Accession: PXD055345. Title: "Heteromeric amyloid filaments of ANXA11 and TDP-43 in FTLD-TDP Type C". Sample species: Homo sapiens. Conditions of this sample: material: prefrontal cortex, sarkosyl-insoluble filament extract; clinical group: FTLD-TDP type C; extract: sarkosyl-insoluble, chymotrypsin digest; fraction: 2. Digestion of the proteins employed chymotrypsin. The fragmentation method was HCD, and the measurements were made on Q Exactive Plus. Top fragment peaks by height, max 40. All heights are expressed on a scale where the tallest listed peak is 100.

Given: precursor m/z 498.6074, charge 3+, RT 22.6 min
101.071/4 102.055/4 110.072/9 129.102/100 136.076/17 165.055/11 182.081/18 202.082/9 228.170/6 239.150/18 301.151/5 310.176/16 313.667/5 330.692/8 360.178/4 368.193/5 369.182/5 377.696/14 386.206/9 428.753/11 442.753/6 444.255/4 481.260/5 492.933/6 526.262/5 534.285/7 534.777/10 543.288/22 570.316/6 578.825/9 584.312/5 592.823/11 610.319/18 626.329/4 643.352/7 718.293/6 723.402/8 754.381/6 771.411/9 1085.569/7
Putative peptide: KRTQEQISNVKY
How sure: 99%
Error: +0.4 ppm | Matched intensity: 53% | Bond coverage: 6 of 11 | Protein match: Isoform 2 of Nebulette (NEBL, O76041-2) | Residues: 111-122 | Organism: Homo sapiens
Labelled peaks:
  182.081 y1 +Y
  310.176 y2 +K
  610.319 y5 +SNV
  723.402 y6 +I
  643.352 b5
  771.411 b6 +Q
  386.206 b6(2+)
  442.753 b7(2+) +I
  1085.569 b9 +SN
  543.288 b9(2+)
  592.823 b10(2+) +V
  626.329 b5-NH3
  313.667 b5-NH3(2+)
  754.381 b6-NH3
  377.696 b6-NH3(2+)
  534.285 b9-H2O(2+)
  534.777 b9-NH3(2+)
  584.312 b10-NH3(2+)
  492.933 precursor-NH3(3+)
  202.082 int(SN)
  228.170 int(VK)
  301.151 int(SNV)
  101.071 imm(Q)
  102.055 imm(E)
  136.076 imm(Y)